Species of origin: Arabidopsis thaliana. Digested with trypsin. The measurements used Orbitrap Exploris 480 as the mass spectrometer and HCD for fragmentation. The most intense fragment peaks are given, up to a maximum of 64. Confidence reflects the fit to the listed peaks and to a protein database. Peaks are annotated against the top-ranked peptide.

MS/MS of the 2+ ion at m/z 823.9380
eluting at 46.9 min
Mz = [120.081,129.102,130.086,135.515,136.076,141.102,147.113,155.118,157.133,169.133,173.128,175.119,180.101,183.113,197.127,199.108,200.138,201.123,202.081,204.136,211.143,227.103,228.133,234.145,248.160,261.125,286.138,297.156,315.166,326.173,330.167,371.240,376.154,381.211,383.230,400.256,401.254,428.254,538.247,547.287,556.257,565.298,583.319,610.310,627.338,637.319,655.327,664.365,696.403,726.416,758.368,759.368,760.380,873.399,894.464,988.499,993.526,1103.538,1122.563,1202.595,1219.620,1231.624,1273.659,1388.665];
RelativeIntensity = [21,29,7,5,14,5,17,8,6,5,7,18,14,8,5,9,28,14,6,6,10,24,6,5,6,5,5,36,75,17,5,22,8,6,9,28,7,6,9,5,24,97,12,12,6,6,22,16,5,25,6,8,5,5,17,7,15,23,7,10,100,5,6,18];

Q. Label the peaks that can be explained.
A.
- 147.113: y1
- 234.145: y2
- 381.211: y3
- 565.298: y5
- 664.365: y6
- 894.464: y8
- 993.526: y9
- 1122.563: y10
- 1219.620: y11
- 610.310: y11^2
- 201.123: b2
- 315.166: b3
- 428.254: b4
- 129.102: y1-H2O
- 130.086: y1-NH3
- 547.287: y5-H2O
- 1202.595: y11-NH3
- 183.113: b2-H2O
- 297.156: b3-H2O
- 637.319: b6-NH3
- 173.128: a2
- 400.256: a4
- 169.133: internal VP-CO
- 197.127: internal VP
- 199.108: internal PE-CO
- 200.138: internal NI-CO
- 202.081: internal SN
- 211.143: internal IP
- 227.103: internal PE
- 228.133: internal NI
- 326.173: internal PEV
- 330.167: internal EVT
- 556.257: internal PEVTE
- 655.327: internal PEVTEV
- 120.081: immonium F

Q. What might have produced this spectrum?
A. LSNIPEVTEVPSFSK 0.99